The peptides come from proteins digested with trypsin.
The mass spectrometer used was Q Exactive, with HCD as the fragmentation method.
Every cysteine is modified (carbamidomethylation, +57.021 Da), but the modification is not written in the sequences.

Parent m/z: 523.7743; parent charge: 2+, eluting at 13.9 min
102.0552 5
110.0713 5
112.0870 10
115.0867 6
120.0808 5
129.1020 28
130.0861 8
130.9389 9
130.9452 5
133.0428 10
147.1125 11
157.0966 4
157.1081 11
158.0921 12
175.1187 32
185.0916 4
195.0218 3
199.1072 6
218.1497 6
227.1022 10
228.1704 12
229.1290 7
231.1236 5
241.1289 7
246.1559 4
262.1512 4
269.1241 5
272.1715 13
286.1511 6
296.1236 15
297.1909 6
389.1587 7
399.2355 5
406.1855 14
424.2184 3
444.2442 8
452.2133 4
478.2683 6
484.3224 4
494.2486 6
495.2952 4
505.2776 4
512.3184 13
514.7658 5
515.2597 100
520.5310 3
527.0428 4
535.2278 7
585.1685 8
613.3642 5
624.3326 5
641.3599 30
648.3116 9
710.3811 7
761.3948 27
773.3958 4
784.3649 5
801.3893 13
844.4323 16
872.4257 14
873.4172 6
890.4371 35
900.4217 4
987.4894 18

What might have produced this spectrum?
  RELIECAR (0.99)

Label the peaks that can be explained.
102.0552: imm E, 112.0870: imm R-NH3, 133.0428: imm C(cam), 157.1081: y1-H2O, 158.0921: y1-NH3, 175.1187: y1, 229.1290: y2-NH3, 246.1559: y2, 269.1241: b2-NH3, 286.1511: b2, 389.1587: y3-NH3, 399.2355: b3, 406.1855: y3, 484.3224: a4, 495.2952: b4-NH3, 512.3184: b4, 514.7658: precursor-H2O^2+, 515.2597: precursor-NH3^2+, 535.2278: y4, 613.3642: a5, 624.3326: b5-NH3, 641.3599: b5, 648.3116: y5, 761.3948: y6, 773.3958: a6, 784.3649: b6-NH3, 801.3893: b6, 844.4323: a7, 872.4257: b7, 873.4172: y7-NH3, 890.4371: y7

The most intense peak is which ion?
mz=515.2597; ion=precursor-NH3^2+; description=the whole peptide after loss of ammonia

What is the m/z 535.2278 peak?
Ion y4 is the peak at m/z 535.2278: the last 4 residues (ECAR), charge 1+.